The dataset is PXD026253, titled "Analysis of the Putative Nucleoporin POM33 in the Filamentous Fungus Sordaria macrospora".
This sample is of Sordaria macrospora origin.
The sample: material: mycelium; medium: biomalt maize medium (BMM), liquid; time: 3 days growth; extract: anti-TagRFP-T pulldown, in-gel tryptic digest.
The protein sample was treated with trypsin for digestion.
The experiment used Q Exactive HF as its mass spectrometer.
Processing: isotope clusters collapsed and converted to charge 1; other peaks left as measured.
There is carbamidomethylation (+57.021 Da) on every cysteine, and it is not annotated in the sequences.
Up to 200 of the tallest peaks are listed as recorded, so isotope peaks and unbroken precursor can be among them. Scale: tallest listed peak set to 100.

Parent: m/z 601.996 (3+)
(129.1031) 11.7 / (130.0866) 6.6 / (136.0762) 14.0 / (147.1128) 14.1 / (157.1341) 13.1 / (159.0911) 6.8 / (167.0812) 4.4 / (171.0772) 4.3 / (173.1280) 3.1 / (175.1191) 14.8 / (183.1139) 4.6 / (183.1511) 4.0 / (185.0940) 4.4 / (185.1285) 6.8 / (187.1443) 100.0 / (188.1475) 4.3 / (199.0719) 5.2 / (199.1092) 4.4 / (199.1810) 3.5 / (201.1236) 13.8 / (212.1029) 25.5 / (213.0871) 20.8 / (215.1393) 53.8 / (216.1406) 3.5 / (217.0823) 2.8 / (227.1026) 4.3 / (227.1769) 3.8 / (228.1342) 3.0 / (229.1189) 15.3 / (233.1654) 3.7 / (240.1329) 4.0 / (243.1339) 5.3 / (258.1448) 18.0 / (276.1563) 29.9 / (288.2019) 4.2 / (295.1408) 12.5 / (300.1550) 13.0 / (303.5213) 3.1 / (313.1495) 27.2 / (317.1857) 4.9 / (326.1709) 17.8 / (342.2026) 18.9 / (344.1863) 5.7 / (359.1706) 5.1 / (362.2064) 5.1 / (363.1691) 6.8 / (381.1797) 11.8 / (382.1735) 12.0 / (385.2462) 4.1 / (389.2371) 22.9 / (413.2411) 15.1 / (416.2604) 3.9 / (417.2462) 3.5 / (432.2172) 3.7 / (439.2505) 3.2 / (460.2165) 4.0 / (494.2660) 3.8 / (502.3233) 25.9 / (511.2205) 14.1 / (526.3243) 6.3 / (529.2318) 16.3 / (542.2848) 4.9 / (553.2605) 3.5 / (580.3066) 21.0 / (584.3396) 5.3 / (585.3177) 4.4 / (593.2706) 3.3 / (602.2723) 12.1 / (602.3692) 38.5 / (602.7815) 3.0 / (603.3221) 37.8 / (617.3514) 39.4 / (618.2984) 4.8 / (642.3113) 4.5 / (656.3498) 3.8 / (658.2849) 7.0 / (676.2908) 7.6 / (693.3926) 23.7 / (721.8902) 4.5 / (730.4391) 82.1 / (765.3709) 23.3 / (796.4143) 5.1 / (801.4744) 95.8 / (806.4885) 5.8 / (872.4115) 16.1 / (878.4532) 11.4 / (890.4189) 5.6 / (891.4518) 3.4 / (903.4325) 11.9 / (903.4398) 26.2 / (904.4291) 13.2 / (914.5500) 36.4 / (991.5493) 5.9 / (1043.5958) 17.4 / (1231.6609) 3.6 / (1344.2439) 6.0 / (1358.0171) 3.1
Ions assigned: y1+ = 147.1128; y2+ = 276.1563; y3+ = 389.2371; y4+ = 502.3233; y5+ = 617.3514; y6+ = 730.4391; y7+ = 801.4744; y8+ = 914.5500; y9+ = 1043.5958; y11+ = 1231.6609; y13++ = 721.8902; b2+ = 215.1393; b3+ = 362.2064; b8+ = 890.4189; y1-H2O+ = 129.1031; y1-NH3+ = 130.0866; y2-H2O+ = 258.1448; b6-H2O+ = 656.3498; b8-H2O+ = 872.4115; a2+ = 187.1443; LA-CO internal = 157.1341; LA internal = 185.1285; SE-H2O internal = 199.0719; LL-CO internal = 199.1810; LD-CO internal = 201.1236; PN internal = 212.1029; SE internal = 217.0823; LL internal = 227.1769; LD internal = 229.1189; EL internal = 243.1339; PNT-H2O internal = 295.1408; ALD internal = 300.1550; PNT internal = 313.1495; LDL internal = 342.2026; FPN internal = 359.1706; LALD internal = 413.2411; FPNT internal = 460.2165; PNTSEL internal = 642.3113; a2+ isotope = 188.1475; b2+ isotope = 216.1406
Putative peptide: TLFPNTSELALDLLEK
Confidence in the match: 0.99
Alternatives: nothing close
Calculated mass: 1802.9666 Da
Bonds covered: 12 of 15